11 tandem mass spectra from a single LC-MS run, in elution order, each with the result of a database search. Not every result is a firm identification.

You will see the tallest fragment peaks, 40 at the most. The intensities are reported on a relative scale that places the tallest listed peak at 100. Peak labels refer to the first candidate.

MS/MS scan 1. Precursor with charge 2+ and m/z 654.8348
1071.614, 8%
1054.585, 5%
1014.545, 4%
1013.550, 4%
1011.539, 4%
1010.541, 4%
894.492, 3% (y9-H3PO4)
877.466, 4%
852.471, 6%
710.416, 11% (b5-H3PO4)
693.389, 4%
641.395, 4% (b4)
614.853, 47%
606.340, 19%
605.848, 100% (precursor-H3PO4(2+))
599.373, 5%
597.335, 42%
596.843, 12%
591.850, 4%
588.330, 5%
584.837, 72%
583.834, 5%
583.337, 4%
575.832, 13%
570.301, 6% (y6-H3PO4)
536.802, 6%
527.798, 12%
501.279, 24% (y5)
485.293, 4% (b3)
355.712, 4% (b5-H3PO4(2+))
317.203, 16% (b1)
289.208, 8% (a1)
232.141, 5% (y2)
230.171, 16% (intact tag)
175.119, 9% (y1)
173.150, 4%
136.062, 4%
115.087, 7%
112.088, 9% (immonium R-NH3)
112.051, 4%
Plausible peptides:
* (+229.16)-SPARS(+79.97)PATGR, 0.99
Theoretical neutral mass: 1307.6550 Da
Stretches of unproven order: P2-A3, P6-T8

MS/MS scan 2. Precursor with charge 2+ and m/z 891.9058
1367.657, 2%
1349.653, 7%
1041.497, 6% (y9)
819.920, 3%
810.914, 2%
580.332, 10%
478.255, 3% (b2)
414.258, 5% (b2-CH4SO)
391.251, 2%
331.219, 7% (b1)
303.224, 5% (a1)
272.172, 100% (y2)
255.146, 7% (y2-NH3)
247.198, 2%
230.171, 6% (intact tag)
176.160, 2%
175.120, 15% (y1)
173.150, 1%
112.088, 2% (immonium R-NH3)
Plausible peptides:
* (+229.16)-TM(+15.99)PS(+79.97)PQAETQDPR, 0.90
Theoretical neutral mass: 1781.7858 Da
Stretches of unproven order: P3-S4, P5-D11

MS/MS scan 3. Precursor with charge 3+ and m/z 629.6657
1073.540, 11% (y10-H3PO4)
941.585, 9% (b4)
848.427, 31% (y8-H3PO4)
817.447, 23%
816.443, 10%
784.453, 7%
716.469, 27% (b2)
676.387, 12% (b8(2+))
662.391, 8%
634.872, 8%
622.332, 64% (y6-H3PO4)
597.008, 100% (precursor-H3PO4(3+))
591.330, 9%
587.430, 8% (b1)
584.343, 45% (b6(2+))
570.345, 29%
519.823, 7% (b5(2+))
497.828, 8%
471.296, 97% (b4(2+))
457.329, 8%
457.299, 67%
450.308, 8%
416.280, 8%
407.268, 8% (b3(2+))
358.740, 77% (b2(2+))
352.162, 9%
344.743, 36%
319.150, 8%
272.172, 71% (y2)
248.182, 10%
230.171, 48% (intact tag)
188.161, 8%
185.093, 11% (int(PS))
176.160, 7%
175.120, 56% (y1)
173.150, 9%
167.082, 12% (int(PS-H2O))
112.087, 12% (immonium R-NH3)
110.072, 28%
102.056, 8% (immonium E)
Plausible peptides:
* (+229.16)-K(+229.16)EPQPEPSPS(+79.97)PR, 0.90
* (+229.16)-K(+229.16)EPQPEPS(+79.97)PSPR, 0.10
Localization is not certain.
Theoretical neutral mass: 1885.9705 Da
Stretches of unproven order: P7-S8, P9-S10

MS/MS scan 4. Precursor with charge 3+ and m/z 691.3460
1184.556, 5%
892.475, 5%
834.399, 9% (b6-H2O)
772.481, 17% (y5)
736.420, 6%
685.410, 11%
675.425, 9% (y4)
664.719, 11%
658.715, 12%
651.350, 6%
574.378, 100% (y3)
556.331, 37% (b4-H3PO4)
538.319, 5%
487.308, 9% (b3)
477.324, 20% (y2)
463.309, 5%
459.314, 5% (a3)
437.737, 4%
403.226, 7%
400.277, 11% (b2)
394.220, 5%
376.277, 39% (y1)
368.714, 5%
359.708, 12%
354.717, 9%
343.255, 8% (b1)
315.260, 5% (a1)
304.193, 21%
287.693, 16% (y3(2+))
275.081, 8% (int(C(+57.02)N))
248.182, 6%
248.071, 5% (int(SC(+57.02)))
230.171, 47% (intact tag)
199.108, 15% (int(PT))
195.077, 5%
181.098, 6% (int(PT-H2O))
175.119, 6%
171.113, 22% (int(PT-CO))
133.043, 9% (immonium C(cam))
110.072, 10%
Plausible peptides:
* (+229.16)-LGSS(+79.97)PTSSC(+57.02)NPTPTK(+229.16), 0.95
Theoretical neutral mass: 2071.0063 Da
Stretches of unproven order: S4-N10

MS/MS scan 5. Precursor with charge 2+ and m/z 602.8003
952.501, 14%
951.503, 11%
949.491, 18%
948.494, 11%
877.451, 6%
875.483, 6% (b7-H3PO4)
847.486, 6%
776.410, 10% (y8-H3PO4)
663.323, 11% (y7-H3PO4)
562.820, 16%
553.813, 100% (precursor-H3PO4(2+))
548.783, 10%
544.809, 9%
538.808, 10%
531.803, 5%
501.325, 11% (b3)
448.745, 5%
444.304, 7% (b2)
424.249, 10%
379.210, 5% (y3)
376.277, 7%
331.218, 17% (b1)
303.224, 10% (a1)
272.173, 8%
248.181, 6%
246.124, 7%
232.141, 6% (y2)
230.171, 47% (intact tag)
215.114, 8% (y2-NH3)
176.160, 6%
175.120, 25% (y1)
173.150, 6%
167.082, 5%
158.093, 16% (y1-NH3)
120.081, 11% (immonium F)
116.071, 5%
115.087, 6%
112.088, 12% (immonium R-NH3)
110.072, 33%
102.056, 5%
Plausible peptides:
* (+229.16)-TLGTGS(+79.97)FGR, 0.55
* (+229.16)-TLGT(+79.97)GSFGR, 0.45
Localization is not certain.

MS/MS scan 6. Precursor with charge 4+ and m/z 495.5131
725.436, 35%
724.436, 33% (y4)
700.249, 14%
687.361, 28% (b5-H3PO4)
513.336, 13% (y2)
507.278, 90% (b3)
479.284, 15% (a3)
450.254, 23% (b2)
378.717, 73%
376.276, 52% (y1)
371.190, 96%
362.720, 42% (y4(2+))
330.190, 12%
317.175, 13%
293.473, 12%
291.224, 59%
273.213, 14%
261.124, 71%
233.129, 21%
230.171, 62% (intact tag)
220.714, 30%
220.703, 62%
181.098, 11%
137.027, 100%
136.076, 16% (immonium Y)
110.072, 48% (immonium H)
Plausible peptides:
* (+229.16)-YGGPT(+79.97)PPYIPNHK(+229.16), 0.90
* (+229.16)-YGGPTPPY(+79.97)IPNHK(+229.16), 0.10
Localization is not certain.
Theoretical neutral mass: 1978.0119 Da
Stretches of unproven order: Y1-G2, P4-I9, P10-N11

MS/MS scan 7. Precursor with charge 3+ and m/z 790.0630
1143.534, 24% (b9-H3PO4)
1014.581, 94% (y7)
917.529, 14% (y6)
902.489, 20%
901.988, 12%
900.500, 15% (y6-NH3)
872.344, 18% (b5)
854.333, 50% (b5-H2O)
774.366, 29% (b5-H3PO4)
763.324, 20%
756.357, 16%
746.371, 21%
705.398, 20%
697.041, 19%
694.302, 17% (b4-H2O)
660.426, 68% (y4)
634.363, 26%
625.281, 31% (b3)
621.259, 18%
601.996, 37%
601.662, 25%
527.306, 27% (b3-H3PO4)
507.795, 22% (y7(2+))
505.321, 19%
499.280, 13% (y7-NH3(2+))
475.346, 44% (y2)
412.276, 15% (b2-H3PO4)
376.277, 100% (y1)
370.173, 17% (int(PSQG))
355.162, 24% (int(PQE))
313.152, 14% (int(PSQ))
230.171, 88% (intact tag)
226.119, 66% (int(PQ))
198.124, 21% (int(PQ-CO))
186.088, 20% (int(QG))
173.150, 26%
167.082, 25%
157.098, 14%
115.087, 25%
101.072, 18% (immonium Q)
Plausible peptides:
* (+229.16)-S(+79.97)LDSC(+57.02)PSQGLPQEGQVK(+229.16), 0.99
Theoretical neutral mass: 2367.1547 Da
Stretches of unproven order: S1-D3, S4-C5, P6-L10, Q12-E13, G14-Q15

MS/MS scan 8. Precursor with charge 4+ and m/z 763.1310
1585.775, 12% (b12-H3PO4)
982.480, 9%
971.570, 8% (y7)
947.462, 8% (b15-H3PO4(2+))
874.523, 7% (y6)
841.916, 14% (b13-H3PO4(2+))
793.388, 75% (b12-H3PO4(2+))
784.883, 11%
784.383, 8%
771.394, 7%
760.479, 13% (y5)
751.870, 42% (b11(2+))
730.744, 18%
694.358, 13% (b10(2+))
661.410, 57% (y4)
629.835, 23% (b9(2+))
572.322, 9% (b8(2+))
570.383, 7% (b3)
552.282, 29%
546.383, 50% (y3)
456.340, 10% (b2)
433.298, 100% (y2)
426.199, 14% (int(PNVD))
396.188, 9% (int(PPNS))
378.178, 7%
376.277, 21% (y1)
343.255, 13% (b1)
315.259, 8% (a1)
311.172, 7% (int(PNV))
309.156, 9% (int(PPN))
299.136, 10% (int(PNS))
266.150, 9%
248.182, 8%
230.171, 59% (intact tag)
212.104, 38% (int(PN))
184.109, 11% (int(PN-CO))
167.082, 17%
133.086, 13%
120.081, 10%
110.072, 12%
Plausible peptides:
* (+229.16)-LLNSTNRDDEDT(+79.97)PPNSPNVDLGK(+229.16), 0.99
Theoretical neutral mass: 3048.4807 Da
Stretches of unproven order: S4-D8, T12-S16

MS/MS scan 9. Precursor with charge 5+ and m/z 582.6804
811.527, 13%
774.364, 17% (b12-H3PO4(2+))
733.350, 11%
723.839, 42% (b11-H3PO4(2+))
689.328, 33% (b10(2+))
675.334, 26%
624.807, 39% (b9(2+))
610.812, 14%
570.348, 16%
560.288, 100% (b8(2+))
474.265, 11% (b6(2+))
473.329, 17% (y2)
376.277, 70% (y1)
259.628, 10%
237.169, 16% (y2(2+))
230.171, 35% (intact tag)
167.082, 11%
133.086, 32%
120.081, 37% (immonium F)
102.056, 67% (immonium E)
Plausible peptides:
* (+229.16)-DRFGLEGDEES(+79.97)TM(+15.99)LEESVSPK(+229.16), 0.55
* (+229.16)-DRFGLEGDEESTM(+15.99)LEESVS(+79.97)PK(+229.16), 0.20
* (+229.16)-DRFGLEGDEEST(+79.97)M(+15.99)LEESVSPK(+229.16), 0.10
Localization is not certain.

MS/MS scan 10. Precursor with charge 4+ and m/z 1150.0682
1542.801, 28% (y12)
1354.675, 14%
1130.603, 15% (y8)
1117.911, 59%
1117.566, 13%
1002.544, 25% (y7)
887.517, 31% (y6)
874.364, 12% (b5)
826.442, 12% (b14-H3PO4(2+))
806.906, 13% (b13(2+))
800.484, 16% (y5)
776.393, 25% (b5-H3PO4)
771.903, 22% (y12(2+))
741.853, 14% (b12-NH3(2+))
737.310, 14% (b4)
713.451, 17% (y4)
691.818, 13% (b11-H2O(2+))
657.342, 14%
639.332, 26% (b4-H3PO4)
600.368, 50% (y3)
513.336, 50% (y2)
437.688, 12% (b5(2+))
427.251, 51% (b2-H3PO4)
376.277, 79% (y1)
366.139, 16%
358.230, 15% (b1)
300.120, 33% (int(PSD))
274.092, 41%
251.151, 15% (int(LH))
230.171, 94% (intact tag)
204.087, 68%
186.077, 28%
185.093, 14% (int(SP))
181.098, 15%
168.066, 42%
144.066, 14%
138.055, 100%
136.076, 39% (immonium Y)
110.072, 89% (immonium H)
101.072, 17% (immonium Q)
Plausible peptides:
* (+229.16)-QS(+79.97)PDHPTLGASVLHITENGPTEVDYSPSDIQDSSLSHK(+229.16), 0.90
Theoretical neutral mass: 4596.2063 Da
Stretches of unproven order: S2-D4, P6-L13, H14-S26, P27-I30

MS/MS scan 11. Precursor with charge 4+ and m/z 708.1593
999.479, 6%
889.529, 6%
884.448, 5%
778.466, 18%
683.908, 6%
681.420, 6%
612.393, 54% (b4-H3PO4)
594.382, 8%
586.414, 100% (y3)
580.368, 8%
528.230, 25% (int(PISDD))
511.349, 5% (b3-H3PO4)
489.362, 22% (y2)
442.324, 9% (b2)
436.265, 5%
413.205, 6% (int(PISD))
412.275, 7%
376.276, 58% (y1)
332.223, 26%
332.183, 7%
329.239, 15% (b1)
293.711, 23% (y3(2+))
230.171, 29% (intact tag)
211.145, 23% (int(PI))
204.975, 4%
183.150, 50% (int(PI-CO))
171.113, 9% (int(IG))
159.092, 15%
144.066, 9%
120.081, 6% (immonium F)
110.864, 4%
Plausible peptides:
* (+229.16)-VIS(+79.97)TPPTPIFPISDDIGAIPIK(+229.16), 0.50
* (+229.16)-VIST(+79.97)PPTPIFPISDDIGAIPIK(+229.16), 0.30
* (+229.16)-VISTPPT(+79.97)PIFPISDDIGAIPIK(+229.16), 0.05
Localization is not certain.

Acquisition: The sample was obtained from Mus musculus. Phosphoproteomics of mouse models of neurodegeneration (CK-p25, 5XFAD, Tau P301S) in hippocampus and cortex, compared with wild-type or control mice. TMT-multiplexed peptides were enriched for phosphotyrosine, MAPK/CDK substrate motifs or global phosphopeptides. Conditions of this sample: method: TMT labelled, phosphopeptide enrichment, LC-MS/MS. The digest was prepared with trypsin. Tandem mass spectra were obtained by HCD.